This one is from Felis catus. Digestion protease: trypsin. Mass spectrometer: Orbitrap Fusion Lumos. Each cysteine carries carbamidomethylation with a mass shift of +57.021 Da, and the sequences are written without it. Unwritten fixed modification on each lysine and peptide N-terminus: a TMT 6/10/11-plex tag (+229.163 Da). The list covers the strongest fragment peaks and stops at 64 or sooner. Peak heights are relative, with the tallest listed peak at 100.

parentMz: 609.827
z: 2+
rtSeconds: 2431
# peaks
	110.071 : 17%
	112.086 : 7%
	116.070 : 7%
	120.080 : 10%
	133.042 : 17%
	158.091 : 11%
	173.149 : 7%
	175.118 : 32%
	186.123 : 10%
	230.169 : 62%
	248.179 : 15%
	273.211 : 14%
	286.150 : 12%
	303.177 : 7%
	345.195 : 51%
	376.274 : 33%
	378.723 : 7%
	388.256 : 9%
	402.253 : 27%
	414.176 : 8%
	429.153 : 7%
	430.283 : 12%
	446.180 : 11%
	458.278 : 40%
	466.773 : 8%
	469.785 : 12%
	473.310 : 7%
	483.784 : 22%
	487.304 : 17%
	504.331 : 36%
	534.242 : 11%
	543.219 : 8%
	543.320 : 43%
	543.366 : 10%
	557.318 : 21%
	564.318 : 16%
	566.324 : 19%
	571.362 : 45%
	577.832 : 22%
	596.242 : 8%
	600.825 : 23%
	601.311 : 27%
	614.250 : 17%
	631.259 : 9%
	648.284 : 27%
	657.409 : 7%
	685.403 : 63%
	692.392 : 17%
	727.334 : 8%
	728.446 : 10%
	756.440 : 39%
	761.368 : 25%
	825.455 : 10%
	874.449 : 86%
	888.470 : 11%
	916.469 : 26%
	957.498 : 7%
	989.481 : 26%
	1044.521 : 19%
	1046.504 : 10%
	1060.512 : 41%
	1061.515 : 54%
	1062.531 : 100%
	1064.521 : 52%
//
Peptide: DLLNACQR
Confidence in the match: firm
Modifications: only the fixed ones | Chemical formula: C47[13C]4H88N15[15N]O16S | Share of listed intensity explained: 47% | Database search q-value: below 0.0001 | Order not fixed by the main ion series: none
Explained peaks: 874.449 y7+, 685.403 b4+, 230.169 tag ion, 345.195 b1+, 571.362 b3+, 458.278 b2+, 756.440 b5+, 175.118 y1+, 601.311 p-NH3++, 648.284 y5+, 916.469 b6+, 761.368 y6+, 1044.521 b7+, 133.042 imm C(cam), 286.150 y2-NH3+, 430.283 a2+, 888.470 a6+, 446.180 y3-NH3+, 534.242 y4+, 158.091 y1-NH3+, 728.446 a5+, 543.366 a3+, 631.259 y5-NH3+, 657.409 a4+, 303.177 y2+, 112.086 imm R-NH3